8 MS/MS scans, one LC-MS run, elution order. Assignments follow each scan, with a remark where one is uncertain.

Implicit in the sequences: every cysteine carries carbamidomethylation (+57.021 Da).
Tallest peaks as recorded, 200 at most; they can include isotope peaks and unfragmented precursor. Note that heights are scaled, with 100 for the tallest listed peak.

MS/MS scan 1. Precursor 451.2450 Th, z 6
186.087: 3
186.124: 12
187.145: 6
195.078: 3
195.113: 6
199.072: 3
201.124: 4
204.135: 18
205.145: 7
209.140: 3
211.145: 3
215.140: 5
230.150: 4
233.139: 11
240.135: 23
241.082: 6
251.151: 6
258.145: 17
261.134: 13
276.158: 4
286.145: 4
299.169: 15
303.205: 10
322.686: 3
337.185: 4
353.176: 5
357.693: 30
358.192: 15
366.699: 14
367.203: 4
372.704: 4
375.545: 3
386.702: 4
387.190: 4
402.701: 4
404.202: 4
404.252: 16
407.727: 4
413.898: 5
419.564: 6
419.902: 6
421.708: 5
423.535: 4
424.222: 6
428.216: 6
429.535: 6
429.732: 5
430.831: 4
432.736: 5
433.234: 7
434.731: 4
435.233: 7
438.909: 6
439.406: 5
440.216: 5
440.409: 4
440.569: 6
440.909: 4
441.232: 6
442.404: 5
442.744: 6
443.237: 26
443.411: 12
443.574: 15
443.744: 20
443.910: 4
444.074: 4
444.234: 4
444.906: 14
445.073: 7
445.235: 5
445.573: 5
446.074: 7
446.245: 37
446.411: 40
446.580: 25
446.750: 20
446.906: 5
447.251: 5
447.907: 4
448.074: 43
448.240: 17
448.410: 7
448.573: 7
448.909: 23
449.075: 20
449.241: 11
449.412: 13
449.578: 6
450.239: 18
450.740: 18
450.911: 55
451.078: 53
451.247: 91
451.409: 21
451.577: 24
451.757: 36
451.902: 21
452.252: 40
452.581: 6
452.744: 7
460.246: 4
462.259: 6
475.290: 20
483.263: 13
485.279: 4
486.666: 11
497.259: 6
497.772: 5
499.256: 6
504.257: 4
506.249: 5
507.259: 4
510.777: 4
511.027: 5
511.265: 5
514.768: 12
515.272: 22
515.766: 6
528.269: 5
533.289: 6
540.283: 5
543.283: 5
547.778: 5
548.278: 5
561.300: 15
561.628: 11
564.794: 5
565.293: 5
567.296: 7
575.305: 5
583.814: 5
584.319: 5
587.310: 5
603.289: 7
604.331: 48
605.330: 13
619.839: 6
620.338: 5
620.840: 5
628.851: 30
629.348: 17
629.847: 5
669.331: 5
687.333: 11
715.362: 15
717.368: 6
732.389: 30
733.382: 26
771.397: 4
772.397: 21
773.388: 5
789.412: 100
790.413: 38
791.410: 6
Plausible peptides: unassigned
Observed mass: 2701.426 Da
Part of the spectrum fits: LGQEATVGK, charge 2, m/z 451.75; its peaks: 204.135 is y2, 299.169 is b3, 303.205 is y3, 404.252 is y4, 428.216 is b4, 475.290 is y5, 604.331 is y6, 732.389 is y7, 789.412 is y8

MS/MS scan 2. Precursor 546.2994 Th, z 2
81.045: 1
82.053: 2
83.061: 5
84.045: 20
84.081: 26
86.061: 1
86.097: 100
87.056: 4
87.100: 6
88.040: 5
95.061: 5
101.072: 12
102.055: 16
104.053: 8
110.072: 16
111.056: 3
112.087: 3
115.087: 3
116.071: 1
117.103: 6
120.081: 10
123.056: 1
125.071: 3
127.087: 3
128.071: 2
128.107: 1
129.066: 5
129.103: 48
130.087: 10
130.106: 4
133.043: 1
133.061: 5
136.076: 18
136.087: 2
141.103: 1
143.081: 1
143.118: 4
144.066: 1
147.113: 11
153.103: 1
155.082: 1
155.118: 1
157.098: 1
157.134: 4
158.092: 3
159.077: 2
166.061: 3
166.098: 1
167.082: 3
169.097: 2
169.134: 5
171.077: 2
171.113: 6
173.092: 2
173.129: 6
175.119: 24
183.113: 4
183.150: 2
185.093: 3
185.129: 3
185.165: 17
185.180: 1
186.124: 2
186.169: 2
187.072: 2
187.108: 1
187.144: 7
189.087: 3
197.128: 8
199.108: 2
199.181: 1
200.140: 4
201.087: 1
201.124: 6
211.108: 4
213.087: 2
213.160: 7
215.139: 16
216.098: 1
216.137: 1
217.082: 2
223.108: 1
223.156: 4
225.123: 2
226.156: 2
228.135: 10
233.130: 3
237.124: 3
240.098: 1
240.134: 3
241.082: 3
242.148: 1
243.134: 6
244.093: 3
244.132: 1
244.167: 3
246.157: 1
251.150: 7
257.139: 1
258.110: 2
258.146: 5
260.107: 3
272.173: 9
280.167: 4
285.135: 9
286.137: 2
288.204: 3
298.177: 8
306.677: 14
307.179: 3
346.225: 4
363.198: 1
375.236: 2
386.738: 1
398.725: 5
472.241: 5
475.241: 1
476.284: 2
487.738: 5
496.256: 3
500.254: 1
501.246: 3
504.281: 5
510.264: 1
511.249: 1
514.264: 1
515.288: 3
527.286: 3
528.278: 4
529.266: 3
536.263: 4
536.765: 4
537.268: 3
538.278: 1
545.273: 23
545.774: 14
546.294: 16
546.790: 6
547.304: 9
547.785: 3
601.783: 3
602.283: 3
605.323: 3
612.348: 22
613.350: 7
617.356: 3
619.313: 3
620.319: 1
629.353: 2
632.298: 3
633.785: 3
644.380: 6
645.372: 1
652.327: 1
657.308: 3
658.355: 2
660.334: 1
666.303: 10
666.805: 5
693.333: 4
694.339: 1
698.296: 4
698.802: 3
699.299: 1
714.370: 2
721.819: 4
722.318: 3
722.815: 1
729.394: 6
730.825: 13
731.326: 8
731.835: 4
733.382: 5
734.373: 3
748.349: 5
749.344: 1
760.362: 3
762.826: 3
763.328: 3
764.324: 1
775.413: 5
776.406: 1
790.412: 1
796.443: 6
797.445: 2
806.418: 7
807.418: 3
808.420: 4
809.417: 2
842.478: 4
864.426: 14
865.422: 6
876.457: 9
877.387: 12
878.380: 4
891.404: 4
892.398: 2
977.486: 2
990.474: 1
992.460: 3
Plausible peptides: unknown
Observed mass: 1090.584 Da

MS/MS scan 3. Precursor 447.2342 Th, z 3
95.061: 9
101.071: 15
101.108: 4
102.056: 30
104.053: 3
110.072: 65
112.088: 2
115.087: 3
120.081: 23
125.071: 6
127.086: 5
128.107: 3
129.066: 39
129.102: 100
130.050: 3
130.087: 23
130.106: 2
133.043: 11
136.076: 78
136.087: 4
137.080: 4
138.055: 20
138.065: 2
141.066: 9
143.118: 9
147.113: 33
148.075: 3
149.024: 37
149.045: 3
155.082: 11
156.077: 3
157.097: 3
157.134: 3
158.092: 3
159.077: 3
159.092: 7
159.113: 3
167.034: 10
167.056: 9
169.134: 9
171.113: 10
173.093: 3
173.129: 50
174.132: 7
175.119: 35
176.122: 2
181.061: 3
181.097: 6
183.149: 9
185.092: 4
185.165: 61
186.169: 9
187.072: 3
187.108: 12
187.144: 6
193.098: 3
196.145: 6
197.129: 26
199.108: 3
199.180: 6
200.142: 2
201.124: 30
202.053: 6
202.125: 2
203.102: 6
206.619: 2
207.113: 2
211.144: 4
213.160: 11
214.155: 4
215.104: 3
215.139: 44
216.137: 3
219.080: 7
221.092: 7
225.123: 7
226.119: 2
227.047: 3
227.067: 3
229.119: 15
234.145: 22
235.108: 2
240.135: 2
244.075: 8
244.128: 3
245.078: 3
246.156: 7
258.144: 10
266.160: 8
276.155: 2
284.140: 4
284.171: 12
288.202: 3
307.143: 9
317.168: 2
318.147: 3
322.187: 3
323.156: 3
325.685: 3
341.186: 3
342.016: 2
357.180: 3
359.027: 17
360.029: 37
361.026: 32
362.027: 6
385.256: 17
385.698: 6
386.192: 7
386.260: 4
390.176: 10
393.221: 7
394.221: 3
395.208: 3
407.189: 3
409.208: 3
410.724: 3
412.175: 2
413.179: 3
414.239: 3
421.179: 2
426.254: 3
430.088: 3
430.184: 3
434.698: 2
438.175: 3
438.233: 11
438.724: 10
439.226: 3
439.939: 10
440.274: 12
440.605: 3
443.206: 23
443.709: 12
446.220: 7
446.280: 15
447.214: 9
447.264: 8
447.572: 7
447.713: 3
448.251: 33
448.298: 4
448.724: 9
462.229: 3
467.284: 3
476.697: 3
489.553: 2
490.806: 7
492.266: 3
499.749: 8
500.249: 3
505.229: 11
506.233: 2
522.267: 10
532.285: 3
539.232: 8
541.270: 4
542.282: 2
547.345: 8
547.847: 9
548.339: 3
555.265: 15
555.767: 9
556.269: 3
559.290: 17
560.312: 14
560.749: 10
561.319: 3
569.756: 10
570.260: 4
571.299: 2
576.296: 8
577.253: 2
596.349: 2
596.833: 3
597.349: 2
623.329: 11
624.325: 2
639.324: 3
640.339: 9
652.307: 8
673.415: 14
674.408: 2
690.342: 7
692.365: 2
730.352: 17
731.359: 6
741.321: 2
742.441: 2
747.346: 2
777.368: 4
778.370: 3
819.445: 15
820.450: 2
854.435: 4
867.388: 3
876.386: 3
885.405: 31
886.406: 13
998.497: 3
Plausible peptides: {"LDLLHSEQSAAR": "40%"}
Observed mass: 1338.681 Da
Interpreted peaks: 101.071 is Imm-Q, 102.056 is Imm-E, 110.072 is Imm-H, 112.088 is Imm-R-NH3, 158.092 is y1-NH3, 175.119 is y1, 176.122 is y1+i, 201.124 is a2, 202.125 is a2+i, 229.119 is b2, 246.156 is y2, 434.698 is y8-NH3^2, 532.285 is y5, 730.352 is y7-H2O, 731.359 is y7-H2O+i, 998.497 is y9

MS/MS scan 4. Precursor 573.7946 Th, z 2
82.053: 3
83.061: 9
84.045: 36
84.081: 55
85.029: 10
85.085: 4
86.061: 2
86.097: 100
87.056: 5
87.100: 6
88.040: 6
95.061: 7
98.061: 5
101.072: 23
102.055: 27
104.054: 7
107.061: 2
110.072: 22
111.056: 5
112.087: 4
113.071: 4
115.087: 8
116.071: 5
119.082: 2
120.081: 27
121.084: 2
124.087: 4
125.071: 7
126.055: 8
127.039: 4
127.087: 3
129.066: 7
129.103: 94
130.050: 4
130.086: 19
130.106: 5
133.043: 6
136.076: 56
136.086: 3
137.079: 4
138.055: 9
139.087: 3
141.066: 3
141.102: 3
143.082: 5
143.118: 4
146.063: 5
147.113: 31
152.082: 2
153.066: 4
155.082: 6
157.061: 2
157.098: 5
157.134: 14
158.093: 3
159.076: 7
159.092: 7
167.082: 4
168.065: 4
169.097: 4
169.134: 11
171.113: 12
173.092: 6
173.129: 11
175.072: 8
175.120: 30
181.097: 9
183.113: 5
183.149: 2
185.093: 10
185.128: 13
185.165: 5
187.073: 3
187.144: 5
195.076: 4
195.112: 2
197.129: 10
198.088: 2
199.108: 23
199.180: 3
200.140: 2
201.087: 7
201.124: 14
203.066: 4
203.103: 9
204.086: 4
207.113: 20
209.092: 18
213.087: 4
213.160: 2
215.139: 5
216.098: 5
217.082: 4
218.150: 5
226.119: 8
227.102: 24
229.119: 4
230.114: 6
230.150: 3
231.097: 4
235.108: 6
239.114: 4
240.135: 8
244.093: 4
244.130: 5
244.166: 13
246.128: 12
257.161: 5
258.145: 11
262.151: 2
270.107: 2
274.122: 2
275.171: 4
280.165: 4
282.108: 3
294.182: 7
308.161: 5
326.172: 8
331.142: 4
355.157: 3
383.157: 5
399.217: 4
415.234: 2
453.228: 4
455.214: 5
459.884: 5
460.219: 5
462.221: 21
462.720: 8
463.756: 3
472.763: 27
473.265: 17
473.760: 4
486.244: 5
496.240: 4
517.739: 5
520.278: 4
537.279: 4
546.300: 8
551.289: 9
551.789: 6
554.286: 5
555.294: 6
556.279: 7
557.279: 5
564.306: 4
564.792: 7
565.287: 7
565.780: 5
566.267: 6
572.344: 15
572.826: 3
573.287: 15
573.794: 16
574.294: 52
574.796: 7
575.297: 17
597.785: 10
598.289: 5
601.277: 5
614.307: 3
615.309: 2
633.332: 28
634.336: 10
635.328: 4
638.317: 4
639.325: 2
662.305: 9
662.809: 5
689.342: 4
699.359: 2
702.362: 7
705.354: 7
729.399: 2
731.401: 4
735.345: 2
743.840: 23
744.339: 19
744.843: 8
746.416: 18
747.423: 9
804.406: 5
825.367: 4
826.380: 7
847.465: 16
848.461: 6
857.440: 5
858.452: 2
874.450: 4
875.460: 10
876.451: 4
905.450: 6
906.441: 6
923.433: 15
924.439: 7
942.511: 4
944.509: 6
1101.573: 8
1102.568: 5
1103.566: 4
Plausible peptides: {"DSPTLSNSGIR": "85%"}
Explained intensity: 22%; Observed mass: 1145.575 Da
Interpreted peaks: 86.097 is Imm-L/I, 87.056 is Imm-N, 87.100 is Imm-L/I+i, 88.040 is a1, 112.087 is Imm-R-NH3, 158.093 is y1-NH3, 175.072 is a2, 175.120 is y1, 203.066 is b2, 240.135 is int SGI-H2O, 258.145 is int SGI, 282.108 is b3-H2O, 308.161 is y6-H2O^2, 383.157 is b4-H2O, 415.234 is y4-NH3, 463.756 is y9-H2O^2, 472.763 is y9^2, 473.265 is y9^2+i, 496.240 is b5-H2O, 546.300 is y5, 564.792 is prec-H2O^2, 573.287 is a6, 573.794 is prec^2, 601.277 is b6, 633.332 is y6, 634.336 is y6+i, 746.416 is y7, 747.423 is y7+i, 847.465 is y8, 848.461 is y8+i, 944.509 is y9

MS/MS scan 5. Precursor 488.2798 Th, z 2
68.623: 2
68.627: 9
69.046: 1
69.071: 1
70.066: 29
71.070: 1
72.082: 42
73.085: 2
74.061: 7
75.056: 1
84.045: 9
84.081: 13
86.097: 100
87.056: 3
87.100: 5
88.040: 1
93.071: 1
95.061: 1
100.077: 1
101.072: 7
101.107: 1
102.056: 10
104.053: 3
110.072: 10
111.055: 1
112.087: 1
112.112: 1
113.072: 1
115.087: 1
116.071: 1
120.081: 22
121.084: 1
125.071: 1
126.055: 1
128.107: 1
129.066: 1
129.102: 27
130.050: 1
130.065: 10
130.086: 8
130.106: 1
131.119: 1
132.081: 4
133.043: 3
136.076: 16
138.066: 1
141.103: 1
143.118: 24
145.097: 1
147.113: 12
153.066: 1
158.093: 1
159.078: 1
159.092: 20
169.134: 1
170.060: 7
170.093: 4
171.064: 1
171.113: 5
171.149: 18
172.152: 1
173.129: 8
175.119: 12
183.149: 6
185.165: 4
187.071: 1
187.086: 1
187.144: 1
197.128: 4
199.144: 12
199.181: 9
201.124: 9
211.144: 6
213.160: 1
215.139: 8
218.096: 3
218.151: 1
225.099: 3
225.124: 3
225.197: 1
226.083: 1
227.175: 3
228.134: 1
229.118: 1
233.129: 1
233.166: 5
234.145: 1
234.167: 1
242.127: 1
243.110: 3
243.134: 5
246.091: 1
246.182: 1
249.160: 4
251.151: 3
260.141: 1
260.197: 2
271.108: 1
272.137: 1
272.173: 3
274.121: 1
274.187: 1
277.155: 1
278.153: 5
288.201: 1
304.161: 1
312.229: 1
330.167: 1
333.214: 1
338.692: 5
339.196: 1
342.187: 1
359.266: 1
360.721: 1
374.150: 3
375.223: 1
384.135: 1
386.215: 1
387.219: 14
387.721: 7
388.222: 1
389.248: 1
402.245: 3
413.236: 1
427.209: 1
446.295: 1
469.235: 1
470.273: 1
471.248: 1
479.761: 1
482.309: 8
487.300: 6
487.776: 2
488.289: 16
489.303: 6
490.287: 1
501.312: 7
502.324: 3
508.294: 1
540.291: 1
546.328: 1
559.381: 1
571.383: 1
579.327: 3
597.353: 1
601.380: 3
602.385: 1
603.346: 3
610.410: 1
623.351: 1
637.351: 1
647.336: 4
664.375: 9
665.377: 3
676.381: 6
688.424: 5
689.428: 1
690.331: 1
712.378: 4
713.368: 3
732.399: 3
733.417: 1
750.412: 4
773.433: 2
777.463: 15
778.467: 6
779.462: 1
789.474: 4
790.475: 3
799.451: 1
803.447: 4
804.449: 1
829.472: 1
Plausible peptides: {"WTSLELVK": "75%"}
Observed mass: 974.545 Da
Interpreted peaks: 72.082 is Imm-V, 73.085 is Imm-V+i, 74.061 is Imm-T, 84.045 is Imm-E-H2O, 84.081 is Imm-K-NH3, 86.097 is Imm-L/I, 87.100 is Imm-L/I+i, 101.107 is Imm-K, 102.056 is Imm-E, 129.102 is y1-H2O, 130.086 is y1-NH3, 147.113 is y1, 159.092 is Imm-W, 246.182 is y2, 260.141 is a2, 330.167 is int SLE, 359.266 is y3, 479.761 is prec-NH3^2, 688.424 is y6, 689.428 is y6+i, 789.474 is y7, 790.475 is y7+i

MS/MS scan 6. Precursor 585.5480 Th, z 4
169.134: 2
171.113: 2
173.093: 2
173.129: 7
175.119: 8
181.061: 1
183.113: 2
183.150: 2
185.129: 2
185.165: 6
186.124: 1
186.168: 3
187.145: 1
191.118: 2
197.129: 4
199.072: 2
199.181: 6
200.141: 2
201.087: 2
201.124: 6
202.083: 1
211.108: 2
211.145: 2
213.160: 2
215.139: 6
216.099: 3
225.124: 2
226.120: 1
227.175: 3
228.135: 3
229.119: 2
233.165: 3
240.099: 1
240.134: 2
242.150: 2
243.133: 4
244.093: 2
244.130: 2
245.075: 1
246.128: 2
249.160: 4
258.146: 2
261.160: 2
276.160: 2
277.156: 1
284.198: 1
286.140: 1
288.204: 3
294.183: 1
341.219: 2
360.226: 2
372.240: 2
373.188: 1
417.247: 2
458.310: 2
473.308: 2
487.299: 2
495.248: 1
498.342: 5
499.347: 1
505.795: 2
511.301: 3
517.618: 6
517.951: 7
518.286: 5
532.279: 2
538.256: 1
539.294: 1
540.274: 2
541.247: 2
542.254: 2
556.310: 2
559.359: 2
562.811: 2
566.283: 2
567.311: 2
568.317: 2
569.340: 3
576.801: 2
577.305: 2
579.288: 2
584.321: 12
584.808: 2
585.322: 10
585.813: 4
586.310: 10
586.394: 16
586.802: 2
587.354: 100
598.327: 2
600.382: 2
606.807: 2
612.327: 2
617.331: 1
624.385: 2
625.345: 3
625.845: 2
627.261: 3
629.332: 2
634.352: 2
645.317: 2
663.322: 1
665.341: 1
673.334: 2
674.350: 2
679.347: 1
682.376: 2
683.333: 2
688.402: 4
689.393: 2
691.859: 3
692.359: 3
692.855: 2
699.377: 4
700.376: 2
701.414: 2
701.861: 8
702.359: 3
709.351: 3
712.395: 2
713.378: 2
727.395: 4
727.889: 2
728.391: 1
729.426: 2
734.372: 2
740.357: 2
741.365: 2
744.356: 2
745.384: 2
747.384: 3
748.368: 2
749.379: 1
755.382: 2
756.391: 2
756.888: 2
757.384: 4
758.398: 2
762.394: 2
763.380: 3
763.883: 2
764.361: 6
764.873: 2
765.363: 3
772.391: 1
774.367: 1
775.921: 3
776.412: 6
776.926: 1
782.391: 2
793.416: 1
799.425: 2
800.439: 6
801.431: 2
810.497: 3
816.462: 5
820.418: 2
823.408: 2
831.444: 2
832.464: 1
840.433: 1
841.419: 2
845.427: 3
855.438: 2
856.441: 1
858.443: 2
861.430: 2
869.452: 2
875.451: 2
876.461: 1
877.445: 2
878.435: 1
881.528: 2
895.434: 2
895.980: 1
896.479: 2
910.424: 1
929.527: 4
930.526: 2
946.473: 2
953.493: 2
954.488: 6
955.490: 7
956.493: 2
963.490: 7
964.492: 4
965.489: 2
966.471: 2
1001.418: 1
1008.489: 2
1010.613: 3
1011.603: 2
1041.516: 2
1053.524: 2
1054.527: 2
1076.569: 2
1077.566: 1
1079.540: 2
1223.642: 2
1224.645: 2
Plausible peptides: {"VKSGAWDESGVFIYTTSNHIK": "80%"}
Observed mass: 2338.163 Da
Interpreted peaks: 211.145 is b2-NH3, 511.301 is y4, 598.327 is y5, 612.327 is y10^2, 629.332 is b6, 699.377 is y6, 700.376 is y6+i, 744.356 is b7, 747.384 is y20^3, 800.439 is y7, 946.473 is y8-NH3, 963.490 is y8, 964.492 is y8+i, 965.489 is y8+2i, 1076.569 is y9, 1077.566 is y9+i, 1223.642 is y10, 1224.645 is y10+i

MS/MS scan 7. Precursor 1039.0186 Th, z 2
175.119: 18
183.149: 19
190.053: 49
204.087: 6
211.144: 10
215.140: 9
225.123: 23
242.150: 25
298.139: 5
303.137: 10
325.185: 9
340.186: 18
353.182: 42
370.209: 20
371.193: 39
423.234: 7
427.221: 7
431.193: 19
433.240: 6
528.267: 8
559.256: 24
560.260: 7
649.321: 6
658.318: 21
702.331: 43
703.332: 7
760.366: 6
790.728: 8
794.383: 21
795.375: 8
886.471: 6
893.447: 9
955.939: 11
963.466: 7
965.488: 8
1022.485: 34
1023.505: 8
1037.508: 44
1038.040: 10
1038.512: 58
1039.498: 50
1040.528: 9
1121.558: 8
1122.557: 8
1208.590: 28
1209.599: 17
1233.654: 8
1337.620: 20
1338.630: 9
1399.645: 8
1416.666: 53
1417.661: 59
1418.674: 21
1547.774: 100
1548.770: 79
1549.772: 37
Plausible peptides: no peptide assigned
Observed mass: 2076.023 Da

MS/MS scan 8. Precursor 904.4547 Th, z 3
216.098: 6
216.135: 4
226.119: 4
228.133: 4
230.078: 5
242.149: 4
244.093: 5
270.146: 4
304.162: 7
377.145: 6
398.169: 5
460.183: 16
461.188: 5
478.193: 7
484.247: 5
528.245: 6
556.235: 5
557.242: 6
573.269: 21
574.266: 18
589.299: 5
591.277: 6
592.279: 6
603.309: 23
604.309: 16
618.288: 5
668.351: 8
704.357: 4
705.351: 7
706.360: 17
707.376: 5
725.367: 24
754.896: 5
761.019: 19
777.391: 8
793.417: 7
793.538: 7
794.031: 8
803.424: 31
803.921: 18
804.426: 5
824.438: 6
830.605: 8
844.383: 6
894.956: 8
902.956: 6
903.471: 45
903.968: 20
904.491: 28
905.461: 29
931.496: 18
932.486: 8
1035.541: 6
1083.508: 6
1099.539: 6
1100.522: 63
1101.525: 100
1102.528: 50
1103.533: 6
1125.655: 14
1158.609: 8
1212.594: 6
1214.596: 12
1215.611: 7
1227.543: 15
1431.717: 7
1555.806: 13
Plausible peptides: not identified
Observed mass: 2710.342 Da

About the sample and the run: Organisms in this study: Homo sapiens and Mus musculus. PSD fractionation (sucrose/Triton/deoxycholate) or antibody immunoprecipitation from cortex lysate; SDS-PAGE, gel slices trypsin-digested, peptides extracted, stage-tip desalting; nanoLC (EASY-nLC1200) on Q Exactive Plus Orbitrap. The digestion used trypsin. For these spectra the fragmentation method was HCD.